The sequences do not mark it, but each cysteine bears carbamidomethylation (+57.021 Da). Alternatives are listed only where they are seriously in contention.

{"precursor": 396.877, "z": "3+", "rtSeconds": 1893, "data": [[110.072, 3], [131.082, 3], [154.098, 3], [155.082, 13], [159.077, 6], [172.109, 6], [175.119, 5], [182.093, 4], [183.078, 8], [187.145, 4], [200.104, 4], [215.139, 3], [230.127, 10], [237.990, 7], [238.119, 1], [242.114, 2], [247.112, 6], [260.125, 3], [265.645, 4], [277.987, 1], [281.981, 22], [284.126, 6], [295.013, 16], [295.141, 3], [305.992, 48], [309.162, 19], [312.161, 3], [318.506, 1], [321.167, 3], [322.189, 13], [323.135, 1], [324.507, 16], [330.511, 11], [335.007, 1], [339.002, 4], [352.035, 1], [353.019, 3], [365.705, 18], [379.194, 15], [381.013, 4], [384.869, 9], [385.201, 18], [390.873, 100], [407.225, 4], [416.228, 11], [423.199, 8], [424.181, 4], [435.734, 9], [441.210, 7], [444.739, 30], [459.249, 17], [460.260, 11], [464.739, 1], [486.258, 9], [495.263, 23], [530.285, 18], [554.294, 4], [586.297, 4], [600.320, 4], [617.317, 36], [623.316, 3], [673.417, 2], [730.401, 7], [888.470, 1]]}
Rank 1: QATGTLSAHFR
Posterior probability: 0.99
Modified residues: none; Matched intensity: 63%; Residues the ladder does not order: Q1-A2
Identified fragments:
- y(1), 175.119
- y(2), 322.189
- y(3), 459.249
- y(3)^2, 230.127
- y(4), 530.285
- y(4)^2, 265.645
- y(5), 617.317
- y(5)^2, 309.162
- y(6), 730.401
- y(6)^2, 365.705
- y(7)^2, 416.228
- y(8), 888.470
- y(8)^2, 444.739
- y(9)^2, 495.263
- y(9)^3, 330.511
- b(2), 200.104
- y(7)-H2O^2, 407.225
- y(8)-H2O^2, 435.734
- y(9)-H2O^2, 486.258
- b(2)-H2O, 182.093
- b(2)-NH3, 183.078
- b(3)-NH3, 284.126
- b(5)-H2O, 441.210
- b(6)-H2O, 554.294
- a(2), 172.109
- p-H2O^3, 390.873
- internal TG-CO, 131.082
- internal TG, 159.077
- internal TL-CO, 187.145
- internal TL, 215.139
- internal TGT-H2O, 242.114
- internal TGT, 260.125
- Imm-H, 110.072

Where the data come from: The sample was sourced from Homo sapiens. Fragmentation used: HCD.